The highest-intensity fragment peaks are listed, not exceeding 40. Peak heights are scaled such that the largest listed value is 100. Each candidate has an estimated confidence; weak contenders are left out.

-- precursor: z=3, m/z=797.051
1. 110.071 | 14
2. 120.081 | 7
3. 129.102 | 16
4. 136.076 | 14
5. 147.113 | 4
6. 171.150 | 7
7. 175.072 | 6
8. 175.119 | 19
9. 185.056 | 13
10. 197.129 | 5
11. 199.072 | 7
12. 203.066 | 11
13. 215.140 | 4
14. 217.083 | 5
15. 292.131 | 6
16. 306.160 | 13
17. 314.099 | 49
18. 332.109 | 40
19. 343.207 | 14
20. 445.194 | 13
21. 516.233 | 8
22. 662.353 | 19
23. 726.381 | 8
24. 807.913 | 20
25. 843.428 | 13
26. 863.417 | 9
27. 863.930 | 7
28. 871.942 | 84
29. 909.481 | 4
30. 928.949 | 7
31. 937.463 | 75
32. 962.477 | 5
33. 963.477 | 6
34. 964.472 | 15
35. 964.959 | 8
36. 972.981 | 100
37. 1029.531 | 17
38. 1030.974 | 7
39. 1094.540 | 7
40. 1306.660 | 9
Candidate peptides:
1. DSEIAMGAYQPYHLANREPAR | 99%
Modified residues: none | Bonds covered: 11 of 20 | Measured neutral mass: 2388.131 Da | Residues the ladder does not order: D1-S2, P11-E18, P19-A20
Marked peaks: imm. H 110.071 | imm. Y 136.076 | a2+ 175.072 | y1+ 175.119 | b2-H2O+ 185.056 | internal SE-H2O 199.072 | b2+ 203.066 | internal SE 217.083 | internal YQ 292.131 | b3-H2O+ 314.099 | b3+ 332.109 | y3+ 343.207 | b4+ 445.194 | b5+ 516.233 | y11++ 662.353 | y12++ 726.381 | y13++ 807.913 | y14++ 843.428 | y15++ 871.942 | y16-NH3++ 928.949 | y16++ 937.463 | y17-NH3++ 964.472 | y17++ 972.981 | y18++ 1029.531 | y11-NH3+ 1306.660

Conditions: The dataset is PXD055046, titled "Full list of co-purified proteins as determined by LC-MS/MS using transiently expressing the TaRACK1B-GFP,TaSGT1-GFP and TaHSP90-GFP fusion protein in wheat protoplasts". The sample comes from Triticum aestivum. Protease: trypsin. Peptide fragmentation: HCD.